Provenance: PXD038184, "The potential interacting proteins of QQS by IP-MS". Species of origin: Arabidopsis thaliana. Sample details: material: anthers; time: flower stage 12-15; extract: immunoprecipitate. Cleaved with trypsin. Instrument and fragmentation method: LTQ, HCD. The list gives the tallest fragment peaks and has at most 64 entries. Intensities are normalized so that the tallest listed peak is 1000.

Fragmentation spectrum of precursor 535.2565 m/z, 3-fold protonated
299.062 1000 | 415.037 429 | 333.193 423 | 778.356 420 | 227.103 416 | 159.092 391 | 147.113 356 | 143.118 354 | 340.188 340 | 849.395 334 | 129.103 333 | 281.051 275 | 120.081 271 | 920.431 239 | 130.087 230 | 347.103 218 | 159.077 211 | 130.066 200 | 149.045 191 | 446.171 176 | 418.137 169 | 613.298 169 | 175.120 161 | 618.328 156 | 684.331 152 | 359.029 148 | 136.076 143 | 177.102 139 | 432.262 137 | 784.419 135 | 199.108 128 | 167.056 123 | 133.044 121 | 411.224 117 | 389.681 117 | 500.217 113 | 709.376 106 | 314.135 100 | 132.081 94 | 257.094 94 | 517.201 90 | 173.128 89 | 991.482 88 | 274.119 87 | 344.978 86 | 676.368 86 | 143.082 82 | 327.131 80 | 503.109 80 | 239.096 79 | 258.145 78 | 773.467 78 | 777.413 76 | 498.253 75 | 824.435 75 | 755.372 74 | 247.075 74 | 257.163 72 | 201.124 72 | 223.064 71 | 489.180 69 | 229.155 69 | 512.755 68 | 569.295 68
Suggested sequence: WSPELAAAC(+57.02)E(+57.02)VWK
Probability correct: 90%
Elemental formula: C73H106N18O21S | Matched intensity: 43% | From protein: Ribulose bisphosphate carboxylase large chain (rbcL, O03042)
Annotated peaks: 129.103 (y1-H2O); 130.087 (y1-NH3); 133.044 (Imm-C(cam)); 147.113 (y1); 159.092 (Imm-W); 274.119 (b2); 314.135 (int(SPE)); 333.193 (y2); 340.188 (int(PEL)); 389.681 (y5++); 411.224 (int(PELA)); 418.137 (int(AC(+57.02)E(+57.02))); 432.262 (y3); 446.171 (int(C(+57.02)E(+57.02)V)); 489.180 (int(AAC(+57.02)E(+57.02))); 500.217 (b4); 613.298 (b5); 618.328 (y4); 684.331 (b6); 755.372 (b7); 778.356 (y5); 849.395 (y6); 920.431 (y7)